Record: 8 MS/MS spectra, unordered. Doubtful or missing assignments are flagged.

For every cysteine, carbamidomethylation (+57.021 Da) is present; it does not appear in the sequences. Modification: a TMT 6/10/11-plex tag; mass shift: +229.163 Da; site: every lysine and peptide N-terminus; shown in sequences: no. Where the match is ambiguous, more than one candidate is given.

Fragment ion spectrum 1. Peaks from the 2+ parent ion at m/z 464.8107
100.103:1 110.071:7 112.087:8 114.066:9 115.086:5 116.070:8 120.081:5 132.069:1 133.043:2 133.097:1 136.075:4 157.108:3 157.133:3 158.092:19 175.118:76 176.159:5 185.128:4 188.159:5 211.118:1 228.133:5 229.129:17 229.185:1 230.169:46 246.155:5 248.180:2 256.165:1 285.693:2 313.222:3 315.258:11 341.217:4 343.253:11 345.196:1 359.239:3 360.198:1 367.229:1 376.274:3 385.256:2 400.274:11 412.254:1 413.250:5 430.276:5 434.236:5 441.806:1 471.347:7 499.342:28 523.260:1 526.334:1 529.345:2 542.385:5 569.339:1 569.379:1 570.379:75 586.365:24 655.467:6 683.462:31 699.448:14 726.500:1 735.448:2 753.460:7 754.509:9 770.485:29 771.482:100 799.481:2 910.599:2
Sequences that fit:
* LGVAIAR (prob. 0.95)
Protein: SCP domain-containing protein (NEMVEDRAFT_v1g102563, A7S310) | Location: 113-119
Identified fragments:
100.103 1 ?
110.071 7 ?
112.087 8 imm R-NH3
114.066 9 ?
115.086 5 ?
116.070 8 ?
120.081 5 ?
132.069 1 ?
133.043 2 ?
133.097 1 ?
136.075 4 ?
157.108 3 y1-H2O
157.133 3 int AI-CO
158.092 19 y1-NH3
175.118 76 y1
176.159 5 ?
185.128 4 int AI
188.159 5 ?
211.118 1 ?
228.133 5 int GVA
229.129 17 y2-NH3
229.185 1 ?
230.169 46 tag ion
246.155 5 y2
248.180 2 ?
256.165 1 int AIA
285.693 2 ?
313.222 3 ?
315.258 11 a1
341.217 4 int GVAI
343.253 11 b1
345.196 1 ?
359.239 3 y3
360.198 1 ?
367.229 1 ?
376.274 3 ?
385.256 2 ?
400.274 11 b2
412.254 1 ?
413.250 5 y4-NH3
430.276 5 y4
434.236 5 ?
441.806 1 ?
471.347 7 a3
499.342 28 b3
523.260 1 ?
526.334 1 ?
529.345 2 y5
542.385 5 a4
569.339 1 y6-NH3
569.379 1 ?
570.379 75 b4
586.365 24 y6
655.467 6 a5
683.462 31 b5
699.448 14 ?
726.500 1 ?
735.448 2 ?
753.460 7 ?
754.509 9 ?
770.485 29 ?
771.482 100 ?
799.481 2 ?
910.599 2 ?

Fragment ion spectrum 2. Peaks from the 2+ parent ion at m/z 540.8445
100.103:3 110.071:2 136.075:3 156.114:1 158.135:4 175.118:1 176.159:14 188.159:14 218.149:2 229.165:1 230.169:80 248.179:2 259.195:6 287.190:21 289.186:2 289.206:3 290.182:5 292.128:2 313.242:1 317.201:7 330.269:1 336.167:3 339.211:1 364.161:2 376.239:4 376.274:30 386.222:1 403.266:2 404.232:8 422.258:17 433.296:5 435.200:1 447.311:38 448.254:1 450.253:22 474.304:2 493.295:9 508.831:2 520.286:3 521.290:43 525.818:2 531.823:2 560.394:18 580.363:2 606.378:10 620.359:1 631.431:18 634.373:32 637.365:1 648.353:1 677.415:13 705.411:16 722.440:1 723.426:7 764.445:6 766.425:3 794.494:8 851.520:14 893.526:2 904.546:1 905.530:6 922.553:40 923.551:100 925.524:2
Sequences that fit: not identified

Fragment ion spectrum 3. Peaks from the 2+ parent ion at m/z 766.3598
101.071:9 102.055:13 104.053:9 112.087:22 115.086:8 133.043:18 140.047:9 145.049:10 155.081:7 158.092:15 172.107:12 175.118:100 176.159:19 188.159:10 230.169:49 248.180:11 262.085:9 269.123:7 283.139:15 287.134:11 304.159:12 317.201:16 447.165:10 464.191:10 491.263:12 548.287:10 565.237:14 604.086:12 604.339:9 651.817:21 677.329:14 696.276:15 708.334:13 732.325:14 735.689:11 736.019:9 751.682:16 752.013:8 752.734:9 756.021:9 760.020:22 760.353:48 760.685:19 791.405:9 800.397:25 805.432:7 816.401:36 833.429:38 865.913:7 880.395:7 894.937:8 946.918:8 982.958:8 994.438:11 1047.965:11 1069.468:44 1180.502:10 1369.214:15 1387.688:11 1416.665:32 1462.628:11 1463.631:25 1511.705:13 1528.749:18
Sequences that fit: unassigned

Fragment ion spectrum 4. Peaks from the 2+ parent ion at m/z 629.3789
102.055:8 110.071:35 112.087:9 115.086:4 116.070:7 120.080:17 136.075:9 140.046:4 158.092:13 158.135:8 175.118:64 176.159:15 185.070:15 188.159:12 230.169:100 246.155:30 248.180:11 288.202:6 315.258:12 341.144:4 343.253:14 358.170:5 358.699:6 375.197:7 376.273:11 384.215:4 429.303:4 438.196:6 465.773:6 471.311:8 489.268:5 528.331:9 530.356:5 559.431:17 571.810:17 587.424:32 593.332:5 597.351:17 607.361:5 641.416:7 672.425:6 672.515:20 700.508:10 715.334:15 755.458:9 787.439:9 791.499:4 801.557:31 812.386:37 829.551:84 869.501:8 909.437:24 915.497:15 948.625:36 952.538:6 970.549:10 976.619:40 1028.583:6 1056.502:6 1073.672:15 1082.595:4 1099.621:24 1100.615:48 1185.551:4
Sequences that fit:
* LQGLNNTLR (prob. 0.95)
Protein: Pseudouridylate synthase 7 homolog (NEMVEDRAFT_v1g139787, A7T011) | Location: 200-208
Identified fragments:
102.055 8 ?
110.071 35 ?
112.087 9 imm R-NH3
115.086 4 ?
116.070 7 ?
120.080 17 ?
136.075 9 ?
140.046 4 ?
158.092 13 y1-NH3
158.135 8 ?
175.118 64 y1
176.159 15 ?
185.070 15 ?
188.159 12 ?
230.169 100 tag ion
246.155 30 ?
248.180 11 ?
288.202 6 y2
315.258 12 a1
341.144 4 ?
343.253 14 b1
358.170 5 ?
358.699 6 ?
375.197 7 ?
376.273 11 ?
384.215 4 ?
429.303 4 ?
438.196 6 ?
465.773 6 ?
471.311 8 b2
489.268 5 ?
528.331 9 b3
530.356 5 ?
559.431 17 ?
571.810 17 ?
587.424 32 ?
593.332 5 ?
597.351 17 ?
607.361 5 ?
641.416 7 b4
672.425 6 ?
672.515 20 ?
700.508 10 ?
715.334 15 ?
755.458 9 b5
787.439 9 y7
791.499 4 ?
801.557 31 ?
812.386 37 ?
829.551 84 ?
869.501 8 b6
909.437 24 ?
915.497 15 y8
948.625 36 ?
952.538 6 b7-H2O
970.549 10 b7
976.619 40 ?
1028.583 6 ?
1056.502 6 ?
1073.672 15 ?
1082.595 4 ?
1099.621 24 ?
1100.615 48 ?
1185.551 4 ?

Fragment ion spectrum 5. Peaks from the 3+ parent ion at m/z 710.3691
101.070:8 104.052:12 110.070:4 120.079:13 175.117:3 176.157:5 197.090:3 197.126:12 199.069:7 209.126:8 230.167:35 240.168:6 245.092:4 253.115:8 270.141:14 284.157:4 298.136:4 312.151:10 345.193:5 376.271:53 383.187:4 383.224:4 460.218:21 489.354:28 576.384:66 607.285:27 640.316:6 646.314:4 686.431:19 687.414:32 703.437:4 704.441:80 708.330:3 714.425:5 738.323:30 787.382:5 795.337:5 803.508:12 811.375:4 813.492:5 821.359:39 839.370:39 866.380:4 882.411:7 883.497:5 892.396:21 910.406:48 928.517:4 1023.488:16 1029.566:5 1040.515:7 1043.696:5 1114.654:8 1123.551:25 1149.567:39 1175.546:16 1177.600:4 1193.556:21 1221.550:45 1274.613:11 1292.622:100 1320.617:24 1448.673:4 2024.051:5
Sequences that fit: no confident match

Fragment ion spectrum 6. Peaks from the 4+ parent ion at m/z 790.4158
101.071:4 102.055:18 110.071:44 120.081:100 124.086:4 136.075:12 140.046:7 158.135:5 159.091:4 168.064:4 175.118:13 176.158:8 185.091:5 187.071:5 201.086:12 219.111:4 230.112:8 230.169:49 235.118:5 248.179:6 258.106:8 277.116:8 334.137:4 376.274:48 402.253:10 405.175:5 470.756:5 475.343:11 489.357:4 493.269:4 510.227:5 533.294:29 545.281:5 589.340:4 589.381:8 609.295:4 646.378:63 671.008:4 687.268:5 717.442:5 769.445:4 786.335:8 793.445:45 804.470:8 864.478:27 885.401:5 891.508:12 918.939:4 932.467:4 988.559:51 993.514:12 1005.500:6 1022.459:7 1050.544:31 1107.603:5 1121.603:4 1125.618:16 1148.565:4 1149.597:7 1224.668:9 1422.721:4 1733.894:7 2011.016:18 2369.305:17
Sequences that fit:
* TAMIFAEGVFEGESHVVHPSSQNVK (prob. 0.99)
Protein: Bardet-Biedl syndrome 2 protein homolog (NEMVEDRAFT_v1g235159, A7S9V7) | Location: 397-421
Identified fragments:
101.071 4 imm Q
102.055 18 imm E
110.071 44 imm H
120.081 100 imm F
124.086 4 ?
136.075 12 ?
140.046 7 ?
158.135 5 ?
159.091 4 ?
168.064 4 ?
175.118 13 ?
176.158 8 ?
185.091 5 int PS
187.071 5 int EG
201.086 12 int AE
219.111 4 int FA
230.112 8 ?
230.169 49 tag ion
235.118 5 int HP
248.179 6 ?
258.106 8 int AEG
277.116 8 int FE
334.137 4 int FEG
376.274 48 y1
402.253 10 b2
405.175 5 int FAEG
470.756 5 ?
475.343 11 y2
489.357 4 ?
493.269 4 ?
510.227 5 ?
533.294 29 b3
545.281 5 ?
589.340 4 ?
589.381 8 y3
609.295 4 ?
646.378 63 b4
671.008 4 ?
687.268 5 ?
717.442 5 y4
769.445 4 ?
786.335 8 ?
793.445 45 b5
804.470 8 y5
864.478 27 b6
885.401 5 ?
891.508 12 y6
918.939 4 ?
932.467 4 ?
988.559 51 y7
993.514 12 b7
1005.500 6 y16++
1022.459 7 ?
1050.544 31 b8
1107.603 5 y8-H2O
1121.603 4 ?
1125.618 16 y8
1148.565 4 ?
1149.597 7 b9
1224.668 9 y9
1422.721 4 ?
1733.894 7 y14
2011.016 18 ?
2369.305 17 ?

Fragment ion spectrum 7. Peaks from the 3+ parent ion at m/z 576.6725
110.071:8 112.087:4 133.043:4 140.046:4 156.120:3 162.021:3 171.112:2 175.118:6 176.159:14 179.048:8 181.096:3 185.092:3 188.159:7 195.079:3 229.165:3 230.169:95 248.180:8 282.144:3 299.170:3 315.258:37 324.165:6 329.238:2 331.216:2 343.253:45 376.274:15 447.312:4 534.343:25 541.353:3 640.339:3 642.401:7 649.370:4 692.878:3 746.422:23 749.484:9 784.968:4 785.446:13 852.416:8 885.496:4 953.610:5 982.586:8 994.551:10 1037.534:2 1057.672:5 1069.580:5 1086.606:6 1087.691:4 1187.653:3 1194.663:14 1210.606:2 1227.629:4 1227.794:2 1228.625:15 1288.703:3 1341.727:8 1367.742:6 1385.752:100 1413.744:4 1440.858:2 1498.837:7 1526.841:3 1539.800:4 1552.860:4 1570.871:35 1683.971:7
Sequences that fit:
* IPTTPSRPDSAK (prob. 0.99)
Protein: Uncharacterized protein (NEMVEDRAFT_v1g248425, A7T104) | Location: 453-464
Identified fragments:
110.071 8 ?
112.087 4 imm R-NH3
133.043 4 ?
140.046 4 ?
156.120 3 ?
162.021 3 ?
171.112 2 ?
175.118 6 ?
176.159 14 ?
179.048 8 ?
181.096 3 ?
185.092 3 int PS
188.159 7 ?
195.079 3 ?
229.165 3 ?
230.169 95 tag ion
248.180 8 ?
282.144 3 ?
299.170 3 ?
315.258 37 a1
324.165 6 ?
329.238 2 ?
331.216 2 ?
343.253 45 b1
376.274 15 y1
447.312 4 y2
534.343 25 y3
541.353 3 b3
640.339 3 int PTTPSR
642.401 7 b4
649.370 4 y4
692.878 3 ?
746.422 23 y5
749.484 9 ?
784.968 4 ?
785.446 13 ?
852.416 8 ?
885.496 4 y6-NH3
953.610 5 ?
982.586 8 b7
994.551 10 ?
1037.534 2 ?
1057.672 5 ?
1069.580 5 y8-NH3
1086.606 6 y8
1087.691 4 ?
1187.653 3 y9
1194.663 14 b9
1210.606 2 ?
1227.629 4 ?
1227.794 2 ?
1228.625 15 ?
1288.703 3 y10
1341.727 8 ?
1367.742 6 y11-H2O
1385.752 100 y11
1413.744 4 ?
1440.858 2 ?
1498.837 7 ?
1526.841 3 ?
1539.800 4 ?
1552.860 4 ?
1570.871 35 ?
1683.971 7 ?

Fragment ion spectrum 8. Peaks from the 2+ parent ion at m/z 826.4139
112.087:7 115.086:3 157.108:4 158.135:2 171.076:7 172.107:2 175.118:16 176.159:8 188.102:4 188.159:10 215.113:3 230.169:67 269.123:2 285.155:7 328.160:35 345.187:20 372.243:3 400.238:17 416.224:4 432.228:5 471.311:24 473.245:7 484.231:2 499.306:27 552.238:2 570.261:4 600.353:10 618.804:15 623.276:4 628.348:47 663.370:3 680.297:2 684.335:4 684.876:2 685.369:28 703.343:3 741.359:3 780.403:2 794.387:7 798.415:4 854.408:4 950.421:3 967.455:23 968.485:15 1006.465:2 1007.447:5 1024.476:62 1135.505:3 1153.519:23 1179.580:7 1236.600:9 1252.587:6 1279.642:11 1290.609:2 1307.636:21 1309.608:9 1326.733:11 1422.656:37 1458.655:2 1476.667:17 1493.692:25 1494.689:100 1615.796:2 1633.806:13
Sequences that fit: no reliable match

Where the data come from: Organism: Nematostella vectensis. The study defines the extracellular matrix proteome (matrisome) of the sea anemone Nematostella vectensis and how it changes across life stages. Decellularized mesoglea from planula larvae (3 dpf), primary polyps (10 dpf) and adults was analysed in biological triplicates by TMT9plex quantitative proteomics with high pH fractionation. Digest: trypsin. Source instrument: Q Exactive.